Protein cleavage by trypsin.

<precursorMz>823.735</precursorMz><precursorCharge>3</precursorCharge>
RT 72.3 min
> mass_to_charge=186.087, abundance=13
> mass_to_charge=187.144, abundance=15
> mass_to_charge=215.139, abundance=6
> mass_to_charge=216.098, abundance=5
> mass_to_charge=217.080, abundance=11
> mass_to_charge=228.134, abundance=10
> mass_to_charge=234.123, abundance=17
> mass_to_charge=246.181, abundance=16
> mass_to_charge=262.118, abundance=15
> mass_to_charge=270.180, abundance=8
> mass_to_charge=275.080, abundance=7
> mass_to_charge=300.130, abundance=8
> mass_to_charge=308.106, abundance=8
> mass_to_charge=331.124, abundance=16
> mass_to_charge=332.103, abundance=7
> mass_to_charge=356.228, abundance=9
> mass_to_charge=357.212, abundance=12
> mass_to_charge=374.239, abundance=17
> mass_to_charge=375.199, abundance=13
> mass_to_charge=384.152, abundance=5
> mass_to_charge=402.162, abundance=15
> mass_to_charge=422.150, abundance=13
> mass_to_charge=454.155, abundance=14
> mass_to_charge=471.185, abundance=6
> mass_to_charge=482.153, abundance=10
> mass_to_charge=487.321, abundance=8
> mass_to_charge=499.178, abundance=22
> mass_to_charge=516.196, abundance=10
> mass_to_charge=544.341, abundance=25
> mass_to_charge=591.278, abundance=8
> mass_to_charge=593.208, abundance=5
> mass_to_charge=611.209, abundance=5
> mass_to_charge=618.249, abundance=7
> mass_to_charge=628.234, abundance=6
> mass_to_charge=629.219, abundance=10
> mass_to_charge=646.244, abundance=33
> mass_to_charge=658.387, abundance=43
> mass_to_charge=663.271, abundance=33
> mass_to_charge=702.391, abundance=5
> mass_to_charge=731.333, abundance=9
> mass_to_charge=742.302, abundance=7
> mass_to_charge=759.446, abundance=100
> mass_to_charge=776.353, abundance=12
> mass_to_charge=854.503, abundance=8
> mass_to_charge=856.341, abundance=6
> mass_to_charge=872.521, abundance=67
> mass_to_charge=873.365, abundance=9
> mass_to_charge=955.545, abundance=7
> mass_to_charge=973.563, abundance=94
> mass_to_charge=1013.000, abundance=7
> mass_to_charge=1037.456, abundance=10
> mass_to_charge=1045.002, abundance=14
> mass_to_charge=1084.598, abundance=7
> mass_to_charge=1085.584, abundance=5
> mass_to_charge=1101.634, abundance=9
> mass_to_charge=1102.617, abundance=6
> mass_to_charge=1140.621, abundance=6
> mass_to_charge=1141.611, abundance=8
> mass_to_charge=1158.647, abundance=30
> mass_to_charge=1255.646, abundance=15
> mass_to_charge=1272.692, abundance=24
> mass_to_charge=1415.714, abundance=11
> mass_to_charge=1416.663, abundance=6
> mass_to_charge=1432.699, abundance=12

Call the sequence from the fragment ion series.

The precursor appears at m/z 823.735 with charge 3+; its neutral mass is 2468.183 Da.

From a start of water plus a proton (19.018), the y ions read from the C-terminal end:
y2 246.181: +227.163 = possibly K + V
y3 374.239: +128.058 = Q
y4 487.321: +113.082 = L/I
y5 544.341: +57.020 = G
y6 658.387: +114.046 = N
y7 759.446: +101.059 = T
y8 872.521: +113.075 = L/I
y9 973.563: +101.042 = T
y10 1101.634: +128.071 = Q
y11 1158.647: +57.013 = G
y12 1272.692: +114.045 = N
Spacing between the final y ion and MH+: 1196.50 = an unassigned stretch

The b ions, taken from the N-terminus, build up from a proton (1.007):
b2 217.080: +216.073 = possibly D + T, or E + S
b3 331.124: +114.044 = N
b4 402.162: +71.038 = A
b5 516.196: +114.034 = N
b6 663.271: +147.075 = F
b7 776.353: +113.082 = L/I
b9 1037.456: +261.103 = possibly F + N

From b 1037.456, y 1272.692 and the neutral mass: 160.05 = C(+57.02)

That gives (216.073 Da)NANFL(261.103 Da)C[Carbamidomethyl]NGQTLTNGLQ(227.163 Da); these steps do not settle the rest. L is written for L/I.

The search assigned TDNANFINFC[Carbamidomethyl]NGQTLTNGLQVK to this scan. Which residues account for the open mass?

- TD: calculated 216.075, observed 216.073
- NF: calculated 261.111, observed 261.103
- VK: calculated 227.163, observed 227.163
Its calculated mass is 2468.175 Da, and the precursor gives 2468.183.

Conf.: 0.99
Marked peaks:
m/z 186.087: int. NA
m/z 187.144: int. TL-28
m/z 215.139: int. TL
m/z 216.098: int. TN
m/z 217.080: b2
m/z 228.134: int. IN
m/z 234.123: int. NF-28
m/z 246.181: y2
m/z 262.118: int. NF
m/z 275.080: int. C[Carbamidomethyl]N
m/z 300.130: int. NAN
m/z 308.106: int. FC[Carbamidomethyl]
m/z 331.124: b3
m/z 332.103: int. C[Carbamidomethyl]NG
m/z 356.228: y3-18
m/z 357.212: y3-17
m/z 374.239: y3
m/z 375.199: int. NFI
m/z 384.152: b4-18
m/z 402.162: b4
m/z 422.150: int. NFC[Carbamidomethyl]
m/z 487.321: y4
m/z 499.178: b5-17
m/z 516.196: b5
m/z 544.341: y5
m/z 646.244: b6-17
m/z 658.387: y6
m/z 663.271: b6
m/z 759.446: y7
m/z 776.353: b7
m/z 854.503: y8-18
m/z 872.521: y8
m/z 873.365: b8-17
m/z 955.545: y9-18
m/z 973.563: y9
m/z 1037.456: b9
m/z 1084.598: y10-17
m/z 1101.634: y10
m/z 1140.621: y11-18
m/z 1141.611: y11-17
m/z 1158.647: y11
m/z 1255.646: y12-17
m/z 1272.692: y12
m/z 1415.714: y13-17
m/z 1432.699: y13